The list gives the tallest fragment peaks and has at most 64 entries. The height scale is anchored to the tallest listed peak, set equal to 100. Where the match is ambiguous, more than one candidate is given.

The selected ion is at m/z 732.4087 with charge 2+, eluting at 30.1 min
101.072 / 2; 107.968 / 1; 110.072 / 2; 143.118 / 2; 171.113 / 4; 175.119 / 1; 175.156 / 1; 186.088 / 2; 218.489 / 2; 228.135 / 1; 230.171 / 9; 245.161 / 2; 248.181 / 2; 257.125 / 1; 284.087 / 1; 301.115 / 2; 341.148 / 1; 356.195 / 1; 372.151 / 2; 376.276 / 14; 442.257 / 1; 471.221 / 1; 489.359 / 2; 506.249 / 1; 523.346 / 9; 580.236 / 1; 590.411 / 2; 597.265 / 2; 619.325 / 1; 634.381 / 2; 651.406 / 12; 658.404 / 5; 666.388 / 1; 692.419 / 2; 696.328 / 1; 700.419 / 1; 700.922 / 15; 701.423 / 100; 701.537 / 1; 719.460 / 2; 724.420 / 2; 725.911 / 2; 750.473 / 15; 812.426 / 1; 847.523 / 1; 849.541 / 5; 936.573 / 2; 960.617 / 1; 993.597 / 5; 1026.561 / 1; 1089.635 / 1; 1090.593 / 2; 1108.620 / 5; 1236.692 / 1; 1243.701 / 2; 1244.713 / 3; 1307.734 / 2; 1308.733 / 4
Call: VAGQDGSVVQFK[TMT6plex]
P(correct): 0.99
Modifications: a TMT 6/10/11-plex tag on K12
Formula: C62[13C]4H107N16[15N]O20
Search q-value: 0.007
Measured neutral mass: 1462.803 Da
Ion assignments:
101.072 / 2 Q immonium; 107.968 / 1 ?; 110.072 / 2 ?; 143.118 / 2 a2; 171.113 / 4 b2; 175.119 / 1 ?; 175.156 / 1 ?; 186.088 / 2 ?; 218.489 / 2 ?; 228.135 / 1 b3; 230.171 / 9 tag ion; 245.161 / 2 ?; 248.181 / 2 ?; 257.125 / 1 internal-AGQ; 284.087 / 1 ?; 301.115 / 2 internal-GQD; 341.148 / 1 ?; 356.195 / 1 b4; 372.151 / 2 internal-AGQD; 376.276 / 14 y1; 442.257 / 1 ?; 471.221 / 1 b5; 489.359 / 2 ?; 506.249 / 1 ?; 523.346 / 9 y2; 580.236 / 1 ?; 590.411 / 2 ?; 597.265 / 2 b7-H2O; 619.325 / 1 ?; 634.381 / 2 y3-NH3; 651.406 / 12 y3; 658.404 / 5 ?; 666.388 / 1 ?; 692.419 / 2 ?; 696.328 / 1 b8-H2O; 700.419 / 1 ?; 700.922 / 15 ?; 701.423 / 100 ?; 701.537 / 1 ?; 719.460 / 2 ?; 724.420 / 2 ?; 725.911 / 2 ?; 750.473 / 15 y4; 812.426 / 1 ?; 847.523 / 1 ?; 849.541 / 5 y5; 936.573 / 2 y6; 960.617 / 1 ?; 993.597 / 5 y7; 1026.561 / 1 ?; 1089.635 / 1 ?; 1090.593 / 2 ?; 1108.620 / 5 y8; 1236.692 / 1 y9; 1243.701 / 2 ?; 1244.713 / 3 ?; 1307.734 / 2 ?; 1308.733 / 4 ?

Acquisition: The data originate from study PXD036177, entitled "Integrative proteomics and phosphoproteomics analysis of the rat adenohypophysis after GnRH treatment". The sample comes from Rattus norvegicus. Recorded for this sample: material: adenohypophysis; multiplexed conditions: negative control and GnRH (gonadorelin) treated. The peptides come from proteins digested with trypsin. Which instrument and fragmentation? Q Exactive HF and HCD.